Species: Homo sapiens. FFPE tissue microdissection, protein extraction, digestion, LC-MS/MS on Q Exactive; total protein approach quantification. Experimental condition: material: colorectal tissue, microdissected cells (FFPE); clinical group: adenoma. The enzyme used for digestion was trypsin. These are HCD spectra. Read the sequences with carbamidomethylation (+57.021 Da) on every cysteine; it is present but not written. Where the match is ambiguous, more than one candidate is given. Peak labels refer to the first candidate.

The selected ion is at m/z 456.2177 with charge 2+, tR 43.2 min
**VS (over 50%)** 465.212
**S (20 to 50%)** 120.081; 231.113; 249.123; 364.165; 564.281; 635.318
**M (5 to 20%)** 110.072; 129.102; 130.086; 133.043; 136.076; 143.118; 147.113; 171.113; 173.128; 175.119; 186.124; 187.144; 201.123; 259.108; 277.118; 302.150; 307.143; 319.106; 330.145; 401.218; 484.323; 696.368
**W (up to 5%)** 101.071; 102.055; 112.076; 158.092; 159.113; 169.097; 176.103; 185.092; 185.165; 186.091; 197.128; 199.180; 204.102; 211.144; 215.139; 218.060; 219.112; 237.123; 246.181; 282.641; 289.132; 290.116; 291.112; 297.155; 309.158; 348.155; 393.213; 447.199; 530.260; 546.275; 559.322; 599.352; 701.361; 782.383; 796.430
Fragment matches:
mz,ion
147.113,y1+ +K
307.143,y2+ +C
364.165,y3+ +G
465.212,y4+ +T
564.281,y5+ +V
282.641,y5++
635.318,y6+ +A
782.383,y7+ +F
277.118,b2+ +EF
348.155,b3+ +A
129.102,y1-H2O+
130.086,y1-NH3+
289.132,y2-H2O+
290.116,y2-NH3+
447.199,y4-H2O+
546.275,y5-H2O+
309.158,y6-H2O++
259.108,b2-H2O+
330.145,b3-H2O+
530.260,b5-H2O+
102.055,a1+
249.123,a2+
143.118,internal AV-CO
171.113,internal AV
173.128,internal VT-CO
201.123,internal VT
218.060,internal GC
219.112,internal FA
319.106,internal TGC
120.081,Imm-F
133.043,Imm-C(cam)
ID: EFAVTGCK
How sure: 99%
Elemental formula: C39H62N10O13S
Mass error: -1.1 ppm
Bond coverage: 7 of 7